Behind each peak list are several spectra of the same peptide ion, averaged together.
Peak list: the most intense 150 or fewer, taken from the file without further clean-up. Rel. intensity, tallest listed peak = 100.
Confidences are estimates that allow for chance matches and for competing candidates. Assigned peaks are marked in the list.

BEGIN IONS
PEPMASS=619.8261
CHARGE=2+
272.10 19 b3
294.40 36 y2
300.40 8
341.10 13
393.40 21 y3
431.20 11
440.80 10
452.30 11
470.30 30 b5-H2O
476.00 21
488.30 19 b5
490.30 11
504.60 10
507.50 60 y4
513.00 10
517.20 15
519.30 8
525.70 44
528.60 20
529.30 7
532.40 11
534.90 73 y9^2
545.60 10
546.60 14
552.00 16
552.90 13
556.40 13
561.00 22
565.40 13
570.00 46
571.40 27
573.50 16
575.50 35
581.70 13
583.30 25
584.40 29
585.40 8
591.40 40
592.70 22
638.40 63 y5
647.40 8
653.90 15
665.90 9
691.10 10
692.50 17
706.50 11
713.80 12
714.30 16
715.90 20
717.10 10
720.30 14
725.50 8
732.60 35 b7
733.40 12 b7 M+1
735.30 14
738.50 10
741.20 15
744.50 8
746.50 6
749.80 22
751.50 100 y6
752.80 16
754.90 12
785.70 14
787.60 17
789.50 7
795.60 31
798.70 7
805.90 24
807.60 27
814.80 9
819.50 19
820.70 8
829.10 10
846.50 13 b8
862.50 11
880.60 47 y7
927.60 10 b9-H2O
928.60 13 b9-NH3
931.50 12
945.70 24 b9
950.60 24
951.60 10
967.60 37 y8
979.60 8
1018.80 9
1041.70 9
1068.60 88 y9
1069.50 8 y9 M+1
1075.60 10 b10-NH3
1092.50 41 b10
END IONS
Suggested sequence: AVTSEIMNVFK, probability 0.99
Monoisotopic mass: 1237.6377 Da
Bonds covered: 9 of 10
Taxon: Schizosaccharomyces pombe
Order taken from the database: A1-V2

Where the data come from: The biological material was derived from Schizosaccharomyces pombe. Fragmentation used: CID. Low-resolution MS/MS; allow 0.5 m/z on fragment masses.